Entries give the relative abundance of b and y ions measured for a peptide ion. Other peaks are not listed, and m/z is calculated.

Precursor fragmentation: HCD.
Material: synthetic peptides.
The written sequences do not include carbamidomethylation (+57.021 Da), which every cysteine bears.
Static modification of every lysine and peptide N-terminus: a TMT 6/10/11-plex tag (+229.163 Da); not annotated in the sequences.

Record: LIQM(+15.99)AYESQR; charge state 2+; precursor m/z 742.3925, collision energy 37
175.1190[69%] (y(1))
303.1775[9%] (y(2))
343.2543[100%] (b(1))
390.2096[44%] (y(3))
456.3383[59%] (b(2))
519.2521[8%] (y(4))
584.3969[40%] (b(3))
682.3155[11%] (y(5))
731.4323[8%] (b(4))
753.3526[32%] (y(6))
802.4694[12%] (b(5))
1094.5753[7%] (b(7))
1141.5306[5%] (y(9))

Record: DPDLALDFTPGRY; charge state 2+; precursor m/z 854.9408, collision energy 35
182.0812[5%] (y(1))
338.1823[2%] (y(2))
345.1971[100%] (b(1))
395.2037[2%] (y(3))
442.2499[2%] (b(2))
492.2565[20%] (y(4))
557.2769[50%] (b(3))
593.3042[6%] (y(5))
670.3609[17%] (b(4))
740.3726[68%] (y(6))
741.3980[33%] (b(5))
764.4039[8%] (b(12)^2+)
854.4821[68%] (b(6))
968.4836[5%] (y(8))
969.5090[41%] (b(7))
1039.5208[7%] (y(9))
1116.5775[5%] (b(8))
1152.6047[21%] (y(10))
1217.6251[3%] (b(9))
1267.6317[3%] (y(11))
1364.6844[27%] (y(12))

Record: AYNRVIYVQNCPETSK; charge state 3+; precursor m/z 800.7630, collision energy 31
301.2073[13%] (b(1))
376.2757[48%] (y(1))
395.7290[24%] (y(5)^2+)
463.3078[23%] (y(2))
475.7444[11%] (y(6)^2+)
555.3189[15%] (b(7)^2+)
564.3555[31%] (y(3))
578.3136[5%] (b(3))
604.8531[13%] (b(8)^2+)
668.8824[39%] (b(9)^2+)
693.3980[19%] (y(4))
725.9039[25%] (b(10)^2+)
790.4508[100%] (y(5))
805.9192[55%] (b(11)^2+)
918.9669[12%] (b(13)^2+)
946.5671[8%] (b(6))
950.4814[27%] (y(6))
969.4907[12%] (b(14)^2+)
1013.0067[13%] (b(15)^2+)
1050.5409[15%] (y(15)^2+)
1064.5244[23%] (y(7))
1192.5830[13%] (y(8))
1208.6989[11%] (b(8))
1450.8004[8%] (b(10))

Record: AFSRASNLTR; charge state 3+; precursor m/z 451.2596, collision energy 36
175.1190[100%] (y(1))
276.1666[8%] (y(2))
301.2073[15%] (b(1))
346.2081[11%] (b(4)^2+)
381.7266[2%] (b(5)^2+)
389.2507[9%] (y(3))
409.2356[1%] (y(7)^2+)
425.2426[6%] (b(6)^2+)
448.2757[19%] (b(2))
452.7516[4%] (y(8)^2+)
482.2641[42%] (b(7)^2+)
503.2936[12%] (y(4))
526.2858[8%] (y(9)^2+)
535.3077[10%] (b(3))
538.8062[13%] (b(8)^2+)
589.3300[22%] (b(9)^2+)
590.3256[32%] (y(5))
661.3628[24%] (y(6))
849.4780[1%] (b(6))
963.5209[2%] (b(7))

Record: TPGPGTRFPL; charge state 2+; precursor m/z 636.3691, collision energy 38
229.1547[37%] (y(2))
331.2179[94%] (b(1))
376.2231[6%] (y(3))
394.2267[4%] (y(7)^2+)
422.7374[1%] (y(8)^2+)
448.7612[50%] (b(7)^2+)
471.2638[7%] (y(9)^2+)
485.2921[17%] (b(3))
522.2954[11%] (b(8)^2+)
532.3242[2%] (y(4))
570.8218[4%] (b(9)^2+)
633.3719[2%] (y(5))
639.3663[6%] (b(5))
690.3933[2%] (y(6))
740.4140[5%] (b(6))
787.4461[10%] (y(7))
844.4676[12%] (y(8))
896.5151[1%] (b(7))
941.5203[100%] (y(9))
1043.5835[6%] (b(8))

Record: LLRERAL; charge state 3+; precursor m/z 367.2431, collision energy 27
132.1019[31%] (y(1))
203.1390[12%] (y(2))
306.7234[31%] (b(3)^2+)
322.6956[7%] (y(5)^2+)
343.2543[100%] (b(1))
359.2401[24%] (y(3))
371.2447[20%] (b(4)^2+)
379.2376[23%] (y(6)^2+)
449.2952[11%] (b(5)^2+)
456.3383[33%] (b(2))
484.8138[5%] (b(6)^2+)
488.2827[58%] (y(4))
741.4821[5%] (b(4))